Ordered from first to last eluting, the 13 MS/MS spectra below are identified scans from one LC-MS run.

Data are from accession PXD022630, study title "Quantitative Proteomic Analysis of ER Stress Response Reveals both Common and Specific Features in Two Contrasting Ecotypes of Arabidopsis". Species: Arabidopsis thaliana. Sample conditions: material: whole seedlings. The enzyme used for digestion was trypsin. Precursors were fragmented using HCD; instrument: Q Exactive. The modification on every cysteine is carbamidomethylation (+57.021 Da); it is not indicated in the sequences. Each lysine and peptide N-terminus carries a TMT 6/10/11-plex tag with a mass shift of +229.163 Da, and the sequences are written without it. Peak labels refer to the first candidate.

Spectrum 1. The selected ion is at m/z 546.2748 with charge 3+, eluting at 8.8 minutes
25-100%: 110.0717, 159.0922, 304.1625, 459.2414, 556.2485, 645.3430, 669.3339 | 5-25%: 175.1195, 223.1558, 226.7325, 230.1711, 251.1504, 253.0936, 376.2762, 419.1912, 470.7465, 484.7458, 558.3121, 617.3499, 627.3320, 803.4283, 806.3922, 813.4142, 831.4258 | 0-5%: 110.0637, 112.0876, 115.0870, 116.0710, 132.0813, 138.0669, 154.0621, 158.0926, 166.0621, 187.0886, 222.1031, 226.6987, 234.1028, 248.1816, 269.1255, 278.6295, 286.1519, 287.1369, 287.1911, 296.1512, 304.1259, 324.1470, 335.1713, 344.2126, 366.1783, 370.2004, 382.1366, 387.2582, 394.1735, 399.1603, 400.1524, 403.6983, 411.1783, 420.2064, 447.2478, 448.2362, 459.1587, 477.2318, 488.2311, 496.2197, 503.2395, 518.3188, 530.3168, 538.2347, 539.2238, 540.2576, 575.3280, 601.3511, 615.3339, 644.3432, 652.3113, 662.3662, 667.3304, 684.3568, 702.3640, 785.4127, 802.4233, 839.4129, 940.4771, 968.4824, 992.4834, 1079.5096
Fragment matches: immonium H = 110.0717, immonium R-NH3 = 112.0876, y1-NH3 = 158.0926, immonium W = 159.0922, y1 = 175.1195, int(HI-CO) = 223.1558, tag ion = 230.1711, int(HI) = 251.1504, int(HD) = 253.0936, y4++ = 278.6295, y2-H2O = 286.1519, y2-NH3 = 287.1369, b1 = 287.1911, int(WH-CO) = 296.1512, y2 = 304.1625, int(WH) = 324.1470, y5++ = 335.1713, b2 = 344.2126, int(IHD) = 366.1783, int(HDE) = 382.1366, y6++ = 403.6983, int(SWH) = 411.1783, y3 = 419.1912, b3 = 459.2414, b7++ = 484.7458, y7-NH3++ = 488.2311, int(HIHD) = 503.2395, a4 = 530.3168, y4-H2O = 538.2347, y4-NH3 = 539.2238, y8++ = 540.2576, y4 = 556.2485, b4 = 558.3121, a5 = 617.3499, b5-H2O = 627.3320, b5 = 645.3430, y5-NH3 = 652.3113, b10++ = 667.3304, y5 = 669.3339, a6 = 803.4283, y6 = 806.3922, b6-H2O = 813.4142, b6 = 831.4258, a7 = 940.4771, b7 = 968.4824, y7 = 992.4834, y8 = 1079.5096
First choice: GGDVSWHIHDER
P(correct): 0.99
Other contenders: none
Modified residues: only the fixed ones
Error: +4.2 ppm
Explained intensity: 86%

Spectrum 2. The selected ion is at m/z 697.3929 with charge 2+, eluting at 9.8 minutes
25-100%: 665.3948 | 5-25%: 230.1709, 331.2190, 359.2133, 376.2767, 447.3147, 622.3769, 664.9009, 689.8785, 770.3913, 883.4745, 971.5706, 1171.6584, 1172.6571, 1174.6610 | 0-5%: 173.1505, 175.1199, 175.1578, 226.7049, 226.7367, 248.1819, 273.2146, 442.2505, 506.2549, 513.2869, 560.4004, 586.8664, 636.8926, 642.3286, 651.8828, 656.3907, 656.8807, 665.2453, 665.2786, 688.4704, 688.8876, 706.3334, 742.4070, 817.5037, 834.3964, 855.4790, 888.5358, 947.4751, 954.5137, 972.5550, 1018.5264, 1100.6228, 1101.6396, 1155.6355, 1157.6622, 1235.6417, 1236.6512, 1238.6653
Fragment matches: tag ion = 230.1709, a1 = 331.2190, b1 = 359.2133, y1 = 376.2767, b2-CH4SO = 442.2505, y2 = 447.3147, b2 = 506.2549, b3-CH4SO = 513.2869, y3 = 560.4004, b4-CH4SO = 642.3286, prec-CH4SO++ = 665.3948, y4 = 688.4704, prec-NH3++ = 688.8876, b4 = 706.3334, b5-CH4SO = 770.3913, y5 = 817.5037, b5 = 834.3964, b6-CH4SO = 883.4745, y6 = 888.5358, b6 = 947.4751, b7-CH4SO = 954.5137, y7-CH4SO = 971.5706, b7 = 1018.5264
First choice: EM[+15.9949]AEQIAK
P(correct): 0.90
Other contenders: none
Modified residues: oxidation on M2
Error: +1.7 ppm
Explained intensity: 67%

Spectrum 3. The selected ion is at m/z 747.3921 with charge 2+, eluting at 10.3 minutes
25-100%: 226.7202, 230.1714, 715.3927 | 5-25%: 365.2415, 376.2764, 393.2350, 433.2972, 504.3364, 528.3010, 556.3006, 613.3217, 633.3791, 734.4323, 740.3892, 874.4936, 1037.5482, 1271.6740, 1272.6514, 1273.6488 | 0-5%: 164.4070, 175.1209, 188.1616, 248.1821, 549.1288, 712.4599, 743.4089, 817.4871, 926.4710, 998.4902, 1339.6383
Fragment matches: tag ion = 230.1714, a1 = 365.2415, y1 = 376.2764, b1 = 393.2350, y2 = 433.2972, y3 = 504.3364, a2 = 528.3010, b2 = 556.3006, b3 = 613.3217, y4 = 633.3791, prec-CH4SO++ = 715.3927, y5 = 734.4323, y7-CH4SO = 874.4936, y8-CH4SO = 1037.5482
First choice: YYGM[+15.9949]TEAGK
P(correct): 0.90
Other contenders: none
Modified residues: oxidation on M4
Error: +3.9 ppm
Explained intensity: 65%

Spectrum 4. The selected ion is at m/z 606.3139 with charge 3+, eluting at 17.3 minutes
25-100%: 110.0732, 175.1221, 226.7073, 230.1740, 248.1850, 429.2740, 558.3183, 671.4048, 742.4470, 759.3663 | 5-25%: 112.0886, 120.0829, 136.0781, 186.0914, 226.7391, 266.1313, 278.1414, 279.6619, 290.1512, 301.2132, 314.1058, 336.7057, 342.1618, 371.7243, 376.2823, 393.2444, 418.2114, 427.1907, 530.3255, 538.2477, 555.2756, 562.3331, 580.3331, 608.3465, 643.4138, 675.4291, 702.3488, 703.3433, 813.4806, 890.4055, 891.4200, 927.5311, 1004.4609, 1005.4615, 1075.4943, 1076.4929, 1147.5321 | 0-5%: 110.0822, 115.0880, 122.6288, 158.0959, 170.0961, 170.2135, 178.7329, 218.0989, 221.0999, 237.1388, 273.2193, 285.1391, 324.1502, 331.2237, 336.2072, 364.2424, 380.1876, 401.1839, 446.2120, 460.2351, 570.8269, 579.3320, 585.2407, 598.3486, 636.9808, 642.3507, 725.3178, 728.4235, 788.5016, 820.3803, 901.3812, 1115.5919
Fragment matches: immonium H = 110.0732, immonium R-NH3 = 112.0886, immonium F = 120.0829, y1-NH3 = 158.0959, y1 = 175.1221, int(AN) = 186.0914, tag ion = 230.1740, int(HQ) = 266.1313, a1 = 273.2193, y4++ = 278.1414, int(FH) = 285.1391, y2 = 290.1512, b1 = 301.2132, int(GFH) = 342.1618, y6++ = 380.1876, y3-NH3 = 401.1839, y3 = 418.2114, b2 = 429.2740, a3 = 530.3255, y9++ = 538.2477, y4 = 555.2756, b3 = 558.3183, a4 = 643.4138, b4 = 671.4048, y5 = 702.3488, y5 isotope = 703.3433, b5 = 742.4470, y6 = 759.3663, b6 = 813.4806, y7 = 890.4055, b7 = 927.5311, y8 = 1004.4609, y8 isotope = 1005.4615, y9 = 1075.4943, b9 = 1115.5919
First choice: AQELAANMGFHQDR
P(correct): 0.99
Other contenders: none
Modified residues: only the fixed ones
Error: +17.0 ppm
Explained intensity: 70%

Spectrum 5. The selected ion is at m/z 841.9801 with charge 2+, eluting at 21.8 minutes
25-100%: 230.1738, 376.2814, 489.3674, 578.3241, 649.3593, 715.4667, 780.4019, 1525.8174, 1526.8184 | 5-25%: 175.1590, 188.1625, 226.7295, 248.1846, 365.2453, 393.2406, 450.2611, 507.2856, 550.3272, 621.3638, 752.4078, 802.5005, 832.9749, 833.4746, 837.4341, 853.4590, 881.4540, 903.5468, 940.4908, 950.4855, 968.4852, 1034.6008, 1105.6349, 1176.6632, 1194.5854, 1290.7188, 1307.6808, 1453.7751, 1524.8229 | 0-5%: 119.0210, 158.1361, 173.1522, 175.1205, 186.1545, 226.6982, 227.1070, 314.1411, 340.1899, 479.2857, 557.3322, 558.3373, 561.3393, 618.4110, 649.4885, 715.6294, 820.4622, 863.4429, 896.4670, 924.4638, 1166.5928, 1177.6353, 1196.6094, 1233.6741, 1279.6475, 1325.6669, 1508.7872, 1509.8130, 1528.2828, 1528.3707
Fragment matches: int(PE) = 227.1070, tag ion = 230.1738, int(SPE) = 314.1411, int(PEL) = 340.1899, a1 = 365.2453, y1 = 376.2814, b1 = 393.2406, b2 = 450.2611, a3 = 479.2857, y2 = 489.3674, b3 = 507.2856, a4 = 550.3272, b4 = 578.3241, y3 = 618.4110, a5 = 621.3638, b5 = 649.3593, y4 = 715.4667, a6 = 752.4078, b6 = 780.4019, y5 = 802.5005, prec-H2O++ = 832.9749, prec-NH3++ = 833.4746, a7 = 853.4590, b7-H2O = 863.4429, b7 = 881.4540, y6 = 903.5468, a8 = 940.4908, b8-H2O = 950.4855, b8 = 968.4852, y7 = 1034.6008, y8 = 1105.6349, a10 = 1166.5928, y9 = 1176.6632, b10 = 1194.5854, y10 = 1233.6741, y11 = 1290.7188, b11 = 1307.6808
First choice: YGGAAMTSPELK
P(correct): 0.99
Other contenders: none
Modified residues: only the fixed ones
Error: +20.3 ppm
Explained intensity: 77%

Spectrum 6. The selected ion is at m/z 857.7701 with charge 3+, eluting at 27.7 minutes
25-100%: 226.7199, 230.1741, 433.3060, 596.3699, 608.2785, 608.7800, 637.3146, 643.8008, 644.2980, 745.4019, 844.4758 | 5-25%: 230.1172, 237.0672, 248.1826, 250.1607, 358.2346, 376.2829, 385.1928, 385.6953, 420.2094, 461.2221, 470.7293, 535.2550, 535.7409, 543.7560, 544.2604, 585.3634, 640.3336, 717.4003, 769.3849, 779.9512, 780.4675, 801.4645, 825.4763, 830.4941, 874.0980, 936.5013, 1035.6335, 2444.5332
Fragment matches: tag ion = 230.1741, y1 = 376.2829, b5++ = 385.1928, y2 = 433.3060, b8++ = 543.7560, y3 = 596.3699, b9++ = 608.2785, b9++ isotope = 608.7800, b4 = 640.3336, b10++ = 643.8008, b5 = 769.3849, y5 = 825.4763
First choice: ASHDESTEEAIEFATQYGK
P(correct): 0.99
Other contenders: none
Modified residues: only the fixed ones
Error: +13.3 ppm
Explained intensity: 36%

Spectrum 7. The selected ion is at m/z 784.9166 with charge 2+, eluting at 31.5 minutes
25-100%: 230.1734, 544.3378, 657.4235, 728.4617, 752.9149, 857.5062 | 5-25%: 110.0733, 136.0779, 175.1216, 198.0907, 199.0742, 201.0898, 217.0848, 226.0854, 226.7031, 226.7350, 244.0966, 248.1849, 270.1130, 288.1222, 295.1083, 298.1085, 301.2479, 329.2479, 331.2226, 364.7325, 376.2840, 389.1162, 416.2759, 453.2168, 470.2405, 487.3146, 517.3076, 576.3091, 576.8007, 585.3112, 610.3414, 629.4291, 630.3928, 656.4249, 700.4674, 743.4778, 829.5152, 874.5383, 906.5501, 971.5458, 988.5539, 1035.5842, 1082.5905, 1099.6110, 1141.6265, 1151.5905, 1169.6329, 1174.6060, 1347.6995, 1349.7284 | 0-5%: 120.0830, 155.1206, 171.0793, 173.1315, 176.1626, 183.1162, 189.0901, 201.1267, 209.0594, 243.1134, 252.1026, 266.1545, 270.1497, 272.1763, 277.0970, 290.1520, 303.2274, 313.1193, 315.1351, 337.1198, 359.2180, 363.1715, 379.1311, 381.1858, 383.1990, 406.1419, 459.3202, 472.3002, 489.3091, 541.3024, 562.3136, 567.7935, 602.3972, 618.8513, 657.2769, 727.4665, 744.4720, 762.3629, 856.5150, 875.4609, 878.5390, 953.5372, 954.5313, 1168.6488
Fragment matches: immonium Y = 136.0779, y1 = 175.1216, tag ion = 230.1734, y2 = 290.1520, a1 = 303.2274, b1 = 331.2226, y4-CH4SO = 470.2405, a2 = 489.3091, b2 = 517.3076, a3 = 602.3972, b3 = 630.3928, b4 = 743.4778, b4 isotope = 744.4720, prec-CH4SO++ = 752.9149, y6-CH4SO = 762.3629, a5 = 878.5390, b5 = 906.5501, b6 = 1035.5842, y9-CH4SO = 1174.6060
First choice: TWILYEPM[+15.9949]DR
P(correct): 0.90
Other contenders: none
Modified residues: oxidation on M8
Error: +17.8 ppm
Explained intensity: 21%

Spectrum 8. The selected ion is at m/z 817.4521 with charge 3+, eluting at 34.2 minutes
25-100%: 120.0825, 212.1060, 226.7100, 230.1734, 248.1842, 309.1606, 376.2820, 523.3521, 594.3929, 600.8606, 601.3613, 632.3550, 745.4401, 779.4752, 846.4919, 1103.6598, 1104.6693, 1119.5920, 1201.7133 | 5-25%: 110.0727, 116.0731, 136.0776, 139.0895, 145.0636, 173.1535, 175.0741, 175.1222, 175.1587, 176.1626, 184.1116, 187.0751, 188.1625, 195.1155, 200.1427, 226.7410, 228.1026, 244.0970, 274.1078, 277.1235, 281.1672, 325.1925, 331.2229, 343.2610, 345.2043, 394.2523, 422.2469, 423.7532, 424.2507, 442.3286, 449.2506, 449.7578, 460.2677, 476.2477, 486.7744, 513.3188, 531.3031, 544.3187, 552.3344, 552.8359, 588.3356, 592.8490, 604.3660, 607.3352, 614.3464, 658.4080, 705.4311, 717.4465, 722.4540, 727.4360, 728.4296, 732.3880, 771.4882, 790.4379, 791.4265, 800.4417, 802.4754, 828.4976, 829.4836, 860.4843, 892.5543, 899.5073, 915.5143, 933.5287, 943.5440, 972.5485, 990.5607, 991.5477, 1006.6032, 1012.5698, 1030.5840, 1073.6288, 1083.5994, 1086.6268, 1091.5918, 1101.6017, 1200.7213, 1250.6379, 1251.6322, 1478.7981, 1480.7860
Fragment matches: immonium F = 120.0825, int(SG) = 145.0636, int(PN-CO) = 184.1116, int(GE) = 187.0751, int(PP) = 195.1155, int(PN) = 212.1060, tag ion = 230.1734, int(SGE) = 274.1078, int(PPN) = 309.1606, int(PNL) = 325.1925, b1 = 331.2229, y1 = 376.2820, int(PPNL) = 422.2469, b2 = 460.2677, y2 = 523.3521, b3 = 531.3031, y8++ = 552.3344, y8++ isotope = 552.8359, y3 = 594.3929, y9++ = 600.8606, y9++ isotope = 601.3613, a4 = 604.3660, int(PPNLGQ) = 607.3352, b4-H2O = 614.3464, b4 = 632.3550, y4-NH3 = 705.4311, a5 = 717.4465, y4 = 722.4540, b5-H2O = 727.4360, b5-H2O isotope = 728.4296, b5 = 745.4401, y5 = 779.4752, b6 = 846.4919, y6 = 892.5543, b7-H2O = 915.5143, b7 = 933.5287, y7 = 1006.6032, y8-NH3 = 1086.6268, a9 = 1091.5918, y8 = 1103.6598, y8 isotope = 1104.6693, b9 = 1119.5920, y9 = 1200.7213, y9 isotope = 1201.7133, b10 = 1250.6379, b10 isotope = 1251.6322
First choice: TEATITSGEMPPNLGQAFK
P(correct): 0.99
Other contenders: none
Modified residues: only the fixed ones
Error: +17.0 ppm
Explained intensity: 67%

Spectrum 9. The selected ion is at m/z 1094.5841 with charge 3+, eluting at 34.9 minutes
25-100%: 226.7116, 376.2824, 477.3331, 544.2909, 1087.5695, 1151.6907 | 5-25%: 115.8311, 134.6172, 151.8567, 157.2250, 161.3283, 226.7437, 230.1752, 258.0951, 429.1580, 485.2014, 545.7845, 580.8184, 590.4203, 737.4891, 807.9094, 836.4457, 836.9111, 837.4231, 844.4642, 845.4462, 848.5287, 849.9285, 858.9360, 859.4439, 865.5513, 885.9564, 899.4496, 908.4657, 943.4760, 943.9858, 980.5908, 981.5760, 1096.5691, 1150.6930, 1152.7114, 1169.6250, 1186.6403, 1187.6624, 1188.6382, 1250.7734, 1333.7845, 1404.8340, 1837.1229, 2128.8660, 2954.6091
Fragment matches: tag ion = 230.1752, int(PC) = 258.0951, y1 = 376.2824, int(PCGN) = 429.1580, y2 = 477.3331, b7++ = 544.2909, y3 = 590.4203, y4 = 737.4891, b12++ = 807.9094, y5-NH3 = 848.5287, b13-NH3++ = 849.9285, y5 = 865.5513, b14-NH3++ = 899.4496, b15++ = 943.4760, b15++ isotope = 943.9858, y6 = 980.5908, b7 = 1087.5695, y8 = 1150.6930, y8 isotope = 1151.6907, y8 2nd isotope = 1152.7114, b8-NH3 = 1169.6250, b8 = 1186.6403, b8 isotope = 1187.6624
First choice: RQETVEDVPCGNTVAM[+15.9949]VGLDQFITK
P(correct): 0.90
Other contenders: none
Modified residues: oxidation on M16
Error: +14.2 ppm
Explained intensity: 57%

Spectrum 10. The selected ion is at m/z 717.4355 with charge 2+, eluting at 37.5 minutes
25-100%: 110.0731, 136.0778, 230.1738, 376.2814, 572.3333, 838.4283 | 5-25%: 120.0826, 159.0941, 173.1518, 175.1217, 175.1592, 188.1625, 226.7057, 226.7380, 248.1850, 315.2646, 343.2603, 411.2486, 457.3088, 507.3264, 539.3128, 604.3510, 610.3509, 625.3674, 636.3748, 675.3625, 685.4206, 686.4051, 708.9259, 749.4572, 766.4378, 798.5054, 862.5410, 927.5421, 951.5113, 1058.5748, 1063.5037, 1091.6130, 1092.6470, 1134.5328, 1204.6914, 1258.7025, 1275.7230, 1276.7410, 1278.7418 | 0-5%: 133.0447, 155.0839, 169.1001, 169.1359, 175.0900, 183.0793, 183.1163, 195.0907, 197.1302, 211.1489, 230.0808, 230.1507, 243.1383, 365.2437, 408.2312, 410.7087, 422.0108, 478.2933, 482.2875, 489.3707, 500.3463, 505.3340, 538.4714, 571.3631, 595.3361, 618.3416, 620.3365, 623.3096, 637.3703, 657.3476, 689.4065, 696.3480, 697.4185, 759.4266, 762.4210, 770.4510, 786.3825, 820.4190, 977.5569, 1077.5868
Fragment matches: tag ion = 230.1738, a1 = 315.2646, b1 = 343.2603, y1 = 376.2814, b2 = 457.3088, y2 = 507.3264, b3 = 572.3333, y3 = 636.3748, y3 isotope = 637.3703, b4 = 685.4206, prec-NH3++ = 708.9259, y4 = 749.4572, b5 = 798.5054, y5 = 862.5410, b6 = 927.5421, y6 = 977.5569, y7 = 1091.6130
First choice: LNDILEMK
P(correct): 0.99
Other contenders: none
Modified residues: only the fixed ones
Error: +13.9 ppm
Explained intensity: 40%

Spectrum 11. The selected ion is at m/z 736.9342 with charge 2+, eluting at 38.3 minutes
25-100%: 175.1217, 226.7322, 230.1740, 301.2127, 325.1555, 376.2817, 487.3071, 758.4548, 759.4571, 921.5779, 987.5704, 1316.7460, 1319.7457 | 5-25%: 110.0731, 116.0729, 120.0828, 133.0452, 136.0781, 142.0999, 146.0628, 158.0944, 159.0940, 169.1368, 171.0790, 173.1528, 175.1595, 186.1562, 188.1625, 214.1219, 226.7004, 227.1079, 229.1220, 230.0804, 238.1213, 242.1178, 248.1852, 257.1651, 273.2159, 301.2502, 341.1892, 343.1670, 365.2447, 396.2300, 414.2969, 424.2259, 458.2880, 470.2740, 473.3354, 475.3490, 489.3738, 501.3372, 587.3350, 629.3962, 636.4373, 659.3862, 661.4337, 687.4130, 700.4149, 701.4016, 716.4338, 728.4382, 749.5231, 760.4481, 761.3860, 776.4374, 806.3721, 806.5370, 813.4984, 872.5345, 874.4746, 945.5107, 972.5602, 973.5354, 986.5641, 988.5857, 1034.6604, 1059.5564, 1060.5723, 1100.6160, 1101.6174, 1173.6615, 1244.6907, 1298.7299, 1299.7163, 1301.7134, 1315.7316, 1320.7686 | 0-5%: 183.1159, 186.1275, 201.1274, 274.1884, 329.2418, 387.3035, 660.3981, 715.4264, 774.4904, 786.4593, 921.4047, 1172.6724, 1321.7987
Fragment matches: y1-NH3 = 158.0944, immonium W = 159.0940, y1 = 175.1217, tag ion = 230.1740, y2-NH3 = 257.1651, a1 = 273.2159, y2 = 274.1884, b1 = 301.2127, int(IDN) = 343.1670, b2 = 414.2969, y4-NH3 = 470.2740, a3 = 473.3354, y4 = 487.3071, b3 = 501.3372, b4 = 687.4130, y6 = 715.4264, prec-NH3++ = 728.4382, b5 = 758.4548, y7 = 786.4593, y8 = 972.5602, b7 = 986.5641, y9 = 1059.5564, b8 = 1100.6160, y10 = 1172.6724, b10 = 1298.7299, b10 isotope = 1299.7163
First choice: ALSWAIDNVVR
P(correct): 0.99
Other contenders: none
Modified residues: only the fixed ones
Error: +12.8 ppm
Explained intensity: 35%

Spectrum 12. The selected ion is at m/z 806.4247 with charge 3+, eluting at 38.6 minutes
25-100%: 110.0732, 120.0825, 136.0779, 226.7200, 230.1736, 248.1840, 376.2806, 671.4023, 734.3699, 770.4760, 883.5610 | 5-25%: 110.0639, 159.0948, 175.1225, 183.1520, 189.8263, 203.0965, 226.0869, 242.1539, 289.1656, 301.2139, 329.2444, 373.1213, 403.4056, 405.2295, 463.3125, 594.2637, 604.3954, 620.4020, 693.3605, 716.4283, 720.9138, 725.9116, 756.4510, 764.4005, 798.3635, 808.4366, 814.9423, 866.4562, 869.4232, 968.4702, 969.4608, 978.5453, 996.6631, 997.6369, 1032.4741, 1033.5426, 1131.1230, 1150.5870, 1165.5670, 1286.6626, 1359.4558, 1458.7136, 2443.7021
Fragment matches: immonium F = 120.0825, immonium Y = 136.0779, y1 = 175.1225, tag ion = 230.1736, b1 = 329.2444, b4 = 671.4023, y8-CH4SO = 734.3699, b5 = 770.4760, y8 = 798.3635, y9 = 869.4232, b6 = 883.5610, y10-CH4SO = 968.4702, y10-CH4SO isotope = 969.4608, b7 = 996.6631, y10 = 1032.4741
First choice: VLNDVLLQNM[+15.9949]YAGFAGSM[+15.9949]GR
P(correct): 0.99
Other contenders: none
Modified residues: oxidation on M10 and oxidation on M18
Error: +18.2 ppm
Explained intensity: 45%

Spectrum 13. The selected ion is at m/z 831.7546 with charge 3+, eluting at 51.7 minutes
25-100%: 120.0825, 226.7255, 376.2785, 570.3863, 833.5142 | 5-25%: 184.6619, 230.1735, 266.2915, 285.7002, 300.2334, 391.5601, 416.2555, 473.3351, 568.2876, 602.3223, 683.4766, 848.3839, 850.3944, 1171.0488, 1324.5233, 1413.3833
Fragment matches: immonium F = 120.0825, tag ion = 230.1735, y3++ = 285.7002, y1 = 376.2785, b1 = 416.2555, y2 = 473.3351, y3 = 570.3863, b3 = 602.3223, y4 = 683.4766, b5 = 848.3839
First choice: WGEMDEDDDLDFLLPPK
P(correct): 0.90
Other contenders: none
Modified residues: only the fixed ones
Error: +9.3 ppm
Explained intensity: 43%